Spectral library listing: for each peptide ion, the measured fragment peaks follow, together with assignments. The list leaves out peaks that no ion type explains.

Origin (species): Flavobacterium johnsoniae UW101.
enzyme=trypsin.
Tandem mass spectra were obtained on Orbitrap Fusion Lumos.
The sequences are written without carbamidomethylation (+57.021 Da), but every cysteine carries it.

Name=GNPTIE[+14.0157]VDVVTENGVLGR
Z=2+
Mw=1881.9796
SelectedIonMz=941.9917
# Mass  Relative %  annotation
171.111  13  internal LG
172.070  7  b2
175.117  9  y1
181.095  32  internal PT-18
199.106  19  internal PT
212.101  4  internal NP
215.138  3  internal TI
229.152  4  internal IE[+14.0157]-28
232.138  9  y2
252.096  5  b3-17
257.148  5  internal IE[+14.0157]
271.139  3  internal NGV
294.179  18  internal PTI-18
312.190  10  internal PTI
328.195  5  y3-17
345.222  9  y3
352.159  35  b4-18
353.143  9  b4-17
358.158  6  internal E[+14.0157]VD
370.169  8  b4
455.248  14  internal PTIE[+14.0157]
457.226  5  internal E[+14.0157]VDV
465.243  11  b5-18
466.227  7  b5-17
471.244  3  internal IE[+14.0157]VD
483.253  4  b5
501.311  8  y5
554.316  3  internal PTIE[+14.0157]V
598.326  8  y6-17
609.283  5  b6-17
615.353  22  y6
669.341  6  internal PTIE[+14.0157]VD
744.396  11  y7
828.419  4  y8-17
845.441  39  y8
944.509  54  y9
1026.550  3  y10-17
1043.577  56  y10
1140.599  3  y11-18
1141.582  6  y11-17
1158.603  92  y11
1257.670  63  y12
1382.716  6  y13-18
1383.712  7  y13-17
1400.727  100  y13
1513.810  27  y14
1614.860  9  y15
//
Est. probability: 0.90

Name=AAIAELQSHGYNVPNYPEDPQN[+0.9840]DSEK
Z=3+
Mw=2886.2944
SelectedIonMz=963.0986
# Mass  Relative %  annotation
184.107  5  internal PN-28
185.128  4  internal AI
199.107  5  internal PE-28
201.086  4  internal AE
212.102  51  internal PN
226.118  6  internal PQ
227.102  7  internal PE
256.164  12  b3
314.170  4  internal IAE
327.201  6  b4
341.144  6  internal DPQ
342.128  15  internal PED
363.185  12  y3
375.165  14  internal PNY
385.207  3  internal AIAE
456.170  9  internal DPQN[+0.9840]
456.243  8  b5
478.212  16  y4
505.190  4  internal YPED
567.236  4  internal PEDPQ
569.325  3  b6
575.227  3  y5-18
580.239  5  y10^2
593.238  30  y5
672.243  5  internal PQN[+0.9840]DSE
682.264  5  internal PEDPQN[+0.9840]
703.287  4  y6-18
704.272  5  y6-17
716.282  7  internal PNYPED
784.411  3  b8
800.344  14  y7-18
818.347  100  y7
903.460  5  b9-18
933.373  10  y8
978.495  9  b10
1062.419  4  y9
1141.555  11  b11
1159.465  31  y10
1227.604  5  a12
1255.595  37  b12
1322.528  5  y11
1326.667  9  a13
1354.664  25  b13
1533.620  6  y13
//
Est. probability: 0.98